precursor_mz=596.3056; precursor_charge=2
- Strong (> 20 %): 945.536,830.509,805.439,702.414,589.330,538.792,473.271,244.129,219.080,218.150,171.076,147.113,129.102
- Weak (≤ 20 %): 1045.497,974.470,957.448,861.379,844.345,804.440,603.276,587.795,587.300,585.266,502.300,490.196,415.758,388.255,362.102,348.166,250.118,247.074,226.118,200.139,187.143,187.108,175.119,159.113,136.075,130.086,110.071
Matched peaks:
| m/z | ion |
|---|---|
| 147.113 | y(1)+ +K |
| 218.150 | y(2)+ +A |
| 388.255 | y(4)+ +GL |
| 502.300 | y(5)+ +N |
| 589.330 | y(6)+ +S |
| 702.414 | y(7)+ +L |
| 830.509 | y(8)+ +K |
| 415.758 | y(8)++ |
| 945.536 | y(9)+ +D |
| 473.271 | y(9)++ |
| 538.792 | y(10)++ +M |
| 247.074 | b(2)+ +DM |
| 362.102 | b(3)+ +D |
| 490.196 | b(4)+ +K |
| 603.276 | b(5)+ +L |
| 861.379 | b(8)+ +SNG |
| 1045.497 | b(10)+ +LA |
| 129.102 | y(1)-H2O+ |
| 130.086 | y(1)-NH3+ |
| 200.139 | y(2)-H2O+ |
| 585.266 | b(5)-H2O+ |
| 844.345 | b(8)-NH3+ |
| 219.080 | a(2)+ |
| 587.300 | parent-H2O++ |
| 587.795 | parent-NH3++ |
| 244.129 | internal-DK |
Likeliest peptide: DMDKLSNGLAK
Confidence: 99%
Next best: none found
Mods: none | Molecular formula: C49H86N14O18S | Mass error: +0.1 ppm | Explained intensity: 81% | Bond coverage: 10 of 10 | Precursor neutral mass: 1190.597 Da | Order not shown by the fragments: none

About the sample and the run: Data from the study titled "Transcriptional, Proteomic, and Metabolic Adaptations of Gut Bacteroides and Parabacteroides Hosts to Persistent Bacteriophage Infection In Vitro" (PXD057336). Enzymatic digestion was performed using trypsin. Acquisition: HCD on Orbitrap Exploris 480.